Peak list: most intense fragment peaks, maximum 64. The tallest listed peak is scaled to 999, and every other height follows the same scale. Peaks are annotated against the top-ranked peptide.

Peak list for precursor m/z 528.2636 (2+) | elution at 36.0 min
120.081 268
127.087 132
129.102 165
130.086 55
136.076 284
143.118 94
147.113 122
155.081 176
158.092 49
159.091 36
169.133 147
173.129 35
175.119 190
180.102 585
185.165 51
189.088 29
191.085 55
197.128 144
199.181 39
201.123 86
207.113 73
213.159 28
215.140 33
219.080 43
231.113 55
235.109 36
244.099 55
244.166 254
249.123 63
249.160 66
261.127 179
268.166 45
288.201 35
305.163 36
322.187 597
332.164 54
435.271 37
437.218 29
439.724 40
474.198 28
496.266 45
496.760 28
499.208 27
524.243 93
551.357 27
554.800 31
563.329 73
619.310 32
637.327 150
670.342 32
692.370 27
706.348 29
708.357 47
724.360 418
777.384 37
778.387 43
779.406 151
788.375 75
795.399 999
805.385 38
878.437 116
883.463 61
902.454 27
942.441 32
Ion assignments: [(795.399, "y_7"), (322.187, "y_2"), (724.360, "y_6"), (120.081, "imm F"), (175.119, "y_1"), (261.127, "b_2"), (637.327, "y_5"), (197.128, "b_2-64"), (878.437, "y_8-64"), (524.243, "y_4"), (201.123, "int(SL)"), (191.085, "int(M[Oxidation]A-28)"), (332.164, "b_3"), (158.092, "y_1-17"), (496.266, "precursor-64(2+)"), (268.166, "b_3-64"), (219.080, "int(M[Oxidation]A)"), (777.384, "y_7-18"), (305.163, "y_2-17"), (173.129, "int(SL-28)"), (670.342, "b_7-64"), (619.310, "b_6"), (942.441, "y_8"), (437.218, "y_3"), (706.348, "y_6-18")]
Assignment: LM[Oxidation]ASLSDFR - very strong
Error: +0.9 ppm
Matched intensity: 53%
Bonds covered: 8 of 8
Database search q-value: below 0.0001
Protein match: Transforming growth factor beta-1-induced transcript 1 protein (TGFB1I1, O43294)
Location: 161-169
Order taken from the database: none

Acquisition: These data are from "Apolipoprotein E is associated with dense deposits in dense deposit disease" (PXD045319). The sample was taken from Homo sapiens. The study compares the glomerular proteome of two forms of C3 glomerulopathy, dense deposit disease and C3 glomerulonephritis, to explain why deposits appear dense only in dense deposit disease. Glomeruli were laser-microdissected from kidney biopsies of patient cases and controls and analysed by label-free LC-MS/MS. The sample: material: laser-microdissected glomeruli (FFPE kidney biopsy). Enzyme used for proteolysis: trypsin.